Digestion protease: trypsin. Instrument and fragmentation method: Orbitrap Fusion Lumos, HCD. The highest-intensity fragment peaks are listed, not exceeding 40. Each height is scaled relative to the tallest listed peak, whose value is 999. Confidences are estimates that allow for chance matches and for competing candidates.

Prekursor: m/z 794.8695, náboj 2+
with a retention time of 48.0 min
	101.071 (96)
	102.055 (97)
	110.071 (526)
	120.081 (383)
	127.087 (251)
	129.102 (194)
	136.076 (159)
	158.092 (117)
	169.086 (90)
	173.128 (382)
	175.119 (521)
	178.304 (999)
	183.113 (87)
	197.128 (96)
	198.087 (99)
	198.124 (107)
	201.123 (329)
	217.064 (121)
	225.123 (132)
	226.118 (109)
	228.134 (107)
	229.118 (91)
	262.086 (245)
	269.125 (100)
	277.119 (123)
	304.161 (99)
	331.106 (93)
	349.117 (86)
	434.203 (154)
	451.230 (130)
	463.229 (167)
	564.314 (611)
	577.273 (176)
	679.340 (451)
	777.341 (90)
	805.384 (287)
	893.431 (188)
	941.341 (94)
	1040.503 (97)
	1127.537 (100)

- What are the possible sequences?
  SIM(+15.99)NSFVN(+0.98)DIFER
Confidence: secure, 99%

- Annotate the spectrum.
  175.119 is y1; 304.161 is y2; 451.230 is y3; 564.314 is y4; 679.340 is y5; 893.431 is y7; 1040.503 is y8; 1127.537 is y9; 201.123 is b2; 158.092 is y1-NH3; 434.203 is y3-NH3; 777.341 is y6-NH3; 183.113 is b2-H2O; 173.128 is a2; 229.118 is int. DI; 262.086 is int. M(+15.99)N; 277.119 is int. FE; 331.106 is int. M(+15.99)NS-H2O; 349.117 is int. M(+15.99)NS; 102.055 is Imm-E; 120.081 is Imm-F

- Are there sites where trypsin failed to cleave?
  Zero.